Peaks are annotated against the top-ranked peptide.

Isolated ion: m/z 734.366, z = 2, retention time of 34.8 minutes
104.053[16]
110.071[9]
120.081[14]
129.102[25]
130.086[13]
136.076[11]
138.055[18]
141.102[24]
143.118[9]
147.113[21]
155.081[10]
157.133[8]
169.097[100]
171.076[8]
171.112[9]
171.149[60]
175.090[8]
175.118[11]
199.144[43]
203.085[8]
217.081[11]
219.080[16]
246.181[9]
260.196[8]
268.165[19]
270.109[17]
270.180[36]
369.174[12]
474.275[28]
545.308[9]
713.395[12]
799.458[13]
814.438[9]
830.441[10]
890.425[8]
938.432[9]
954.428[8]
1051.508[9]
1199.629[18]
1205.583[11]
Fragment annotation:
* 171.149 = a2
* 199.144 = b2
* 270.180 = b3
* 129.102 = y1-H2O
* 147.113 = y1
* 104.053 = M immonium
* 130.086 = y1-NH3
* 1205.583 = y11-CH4SO
* 938.432 = y8
* 1051.508 = y9
* 260.196 = y2
Putative peptide: VVAM(+15.99)IDDM(+15.99)VAMLK - 65%; VVAM(+15.99)IDDMVAM(+15.99)LK - 30%
These differ only in where the modification sits.
Precursor neutral mass: 1466.717 Da

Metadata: The sample was sourced from Prorocentrum donghaiense. The sample: material: cells (field phytoplankton); setting: coastal sea, dinoflagellate bloom area; extract: tryptic peptides, high-pH reversed-phase fraction. Proteins were proteolysed with trypsin. Acquisition details: instrument Q Exactive HF, fragmentation HCD.